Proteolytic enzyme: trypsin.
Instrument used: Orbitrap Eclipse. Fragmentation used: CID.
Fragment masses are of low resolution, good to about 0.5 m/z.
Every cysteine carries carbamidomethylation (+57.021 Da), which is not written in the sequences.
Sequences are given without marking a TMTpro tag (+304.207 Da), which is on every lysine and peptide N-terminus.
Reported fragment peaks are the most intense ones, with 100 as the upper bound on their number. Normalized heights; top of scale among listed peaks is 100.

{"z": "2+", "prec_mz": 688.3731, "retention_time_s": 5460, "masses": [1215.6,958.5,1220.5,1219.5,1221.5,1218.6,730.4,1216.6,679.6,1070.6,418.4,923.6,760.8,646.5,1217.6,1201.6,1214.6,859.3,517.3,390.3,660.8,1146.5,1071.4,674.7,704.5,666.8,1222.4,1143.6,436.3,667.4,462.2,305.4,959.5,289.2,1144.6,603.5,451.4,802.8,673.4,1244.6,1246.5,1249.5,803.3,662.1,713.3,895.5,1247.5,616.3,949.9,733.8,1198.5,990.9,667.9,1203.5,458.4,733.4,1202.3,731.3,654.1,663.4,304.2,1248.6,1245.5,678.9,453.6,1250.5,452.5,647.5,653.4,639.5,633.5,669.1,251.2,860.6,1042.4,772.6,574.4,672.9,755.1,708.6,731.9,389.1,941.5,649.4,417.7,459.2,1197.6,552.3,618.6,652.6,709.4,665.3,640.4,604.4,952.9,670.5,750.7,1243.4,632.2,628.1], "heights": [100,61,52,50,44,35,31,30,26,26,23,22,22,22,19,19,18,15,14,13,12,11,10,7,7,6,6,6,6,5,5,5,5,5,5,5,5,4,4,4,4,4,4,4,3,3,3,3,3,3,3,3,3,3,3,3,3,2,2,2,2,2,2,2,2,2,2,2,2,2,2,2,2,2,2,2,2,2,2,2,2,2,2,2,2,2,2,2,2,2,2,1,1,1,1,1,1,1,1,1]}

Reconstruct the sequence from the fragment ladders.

The neutral mass is 1374.732 Da for the 2+ precursor at m/z 688.3731.

y ions, from the C-terminus, starting at water plus a proton (19.018):
y? 616.3: +597.3 = residues not identified by this step
y? 730.4: +114.1 = N
y? 859.3: +128.9 = E
y? 958.5: +99.2 = V
From the final y ion to the whole peptide (MH+): 417.2 = L/I with the terminal +304.21

The b ladder begins at 1.007 (a proton) and is read from the N-terminus:
b1 418.4: +417.4 = L/I with the terminal +304.21
b2 517.3: +98.9 = V
b3 646.5: +129.2 = E
b4 760.8: +114.3 = N
b5 923.6: +162.8 = Y
b6 1070.6: +147.0 = F
b7 1201.6: +131.0 = M
Remainder from the last b ion to MH+ minus water: 156.1 = R

The peptide in the match is IVENYFMR, at 1374.729 Da by calculation. The masses do not tell L from I, so that choice is not read from the ladders.

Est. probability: 99%
Interpreted peaks: 289.2 y2-NH3, 390.3 a1, 418.4 b1, 436.3 y3-NH3, 517.3 b2, 616.3 y4, 646.5 b3, 647.5 b3 isotope, 679.6 parent-H2O 2+, 713.3 y5-NH3, 730.4 y5, 731.3 y5 isotope, 760.8 b4, 859.3 y6, 895.5 a5, 923.6 b5, 958.5 y7, 959.5 y7 isotope, 1070.6 b6, 1071.4 b6 isotope, 1201.6 b7